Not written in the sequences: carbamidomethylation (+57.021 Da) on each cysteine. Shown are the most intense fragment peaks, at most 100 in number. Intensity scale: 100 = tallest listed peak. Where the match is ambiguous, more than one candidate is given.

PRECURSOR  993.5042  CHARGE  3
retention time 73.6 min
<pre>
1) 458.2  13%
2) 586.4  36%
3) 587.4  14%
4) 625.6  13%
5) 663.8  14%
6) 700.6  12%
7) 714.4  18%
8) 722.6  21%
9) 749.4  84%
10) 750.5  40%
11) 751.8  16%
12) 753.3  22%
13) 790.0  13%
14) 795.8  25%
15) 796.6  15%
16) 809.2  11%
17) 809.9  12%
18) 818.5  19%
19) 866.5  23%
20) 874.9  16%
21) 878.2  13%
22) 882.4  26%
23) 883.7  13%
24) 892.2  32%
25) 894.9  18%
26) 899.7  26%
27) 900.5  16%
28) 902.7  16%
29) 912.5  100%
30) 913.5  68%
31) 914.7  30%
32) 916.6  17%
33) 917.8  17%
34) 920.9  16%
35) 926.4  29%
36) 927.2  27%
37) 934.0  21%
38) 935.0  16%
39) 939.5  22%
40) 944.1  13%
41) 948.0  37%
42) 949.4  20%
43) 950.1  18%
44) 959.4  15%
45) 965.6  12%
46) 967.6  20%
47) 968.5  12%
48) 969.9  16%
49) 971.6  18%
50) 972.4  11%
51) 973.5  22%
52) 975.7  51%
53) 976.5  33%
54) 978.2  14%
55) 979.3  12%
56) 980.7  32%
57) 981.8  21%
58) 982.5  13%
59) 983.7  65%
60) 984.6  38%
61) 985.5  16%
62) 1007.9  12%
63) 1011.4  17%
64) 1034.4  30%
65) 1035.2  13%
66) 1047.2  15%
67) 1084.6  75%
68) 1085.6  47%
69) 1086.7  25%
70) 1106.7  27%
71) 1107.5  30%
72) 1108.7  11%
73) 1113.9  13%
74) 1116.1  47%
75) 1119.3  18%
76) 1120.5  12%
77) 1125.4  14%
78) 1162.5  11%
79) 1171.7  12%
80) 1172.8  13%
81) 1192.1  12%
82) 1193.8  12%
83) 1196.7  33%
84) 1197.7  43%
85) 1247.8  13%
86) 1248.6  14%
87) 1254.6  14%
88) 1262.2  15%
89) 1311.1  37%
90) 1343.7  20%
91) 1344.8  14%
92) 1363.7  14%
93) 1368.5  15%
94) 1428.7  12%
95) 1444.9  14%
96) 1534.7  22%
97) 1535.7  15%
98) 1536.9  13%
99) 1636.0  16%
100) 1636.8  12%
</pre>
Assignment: ILRELGAEENAFTGDDYTAYYQVLAR (99%)
Elemental formula: C133H200N34O44; Intensity explained: 41%; Backbone bonds with an ion: 14 of 25; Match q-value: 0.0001; Residues the ladder does not order: I1-A7, E9-A11, G14-D15, L24-R26
Peak identities: 458.2 -> y(4)+, 586.4 -> y(5)+, 587.4 -> y(5)+ isotope, 749.4 -> y(6)+, 750.5 -> y(6)+ isotope, 809.2 -> b(15)++, 818.5 -> y(14)++, 866.5 -> b(16)++, 882.4 -> b(8)+, 892.2 -> y(15)++, 912.5 -> y(7)+, 913.5 -> y(7)+ isotope, 948.0 -> b(17)++, 965.6 -> y(8)-H2O+, 983.7 -> y(8)+, 1034.4 -> b(19)++, 1084.6 -> y(9)+, 1085.6 -> y(9)+ isotope, 1106.7 -> b(20)-H2O++, 1113.9 -> y(19)++, 1196.7 -> b(11)+, 1247.8 -> y(10)+, 1311.1 -> b(23)++, 1343.7 -> b(12)+, 1344.8 -> b(12)+ isotope, 1534.7 -> y(13)+, 1535.7 -> y(13)+ isotope

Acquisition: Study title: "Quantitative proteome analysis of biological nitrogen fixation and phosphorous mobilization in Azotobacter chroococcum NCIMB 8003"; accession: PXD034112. Conditions of this sample: organism: Azotobacter chroococcum; strain: NCIMB 8003; material: cells. Proteins were digested with trypsin. MS/MS on Orbitrap Fusion, fragmentation by CID. The fragment scans are low resolution (about ±0.5 m/z).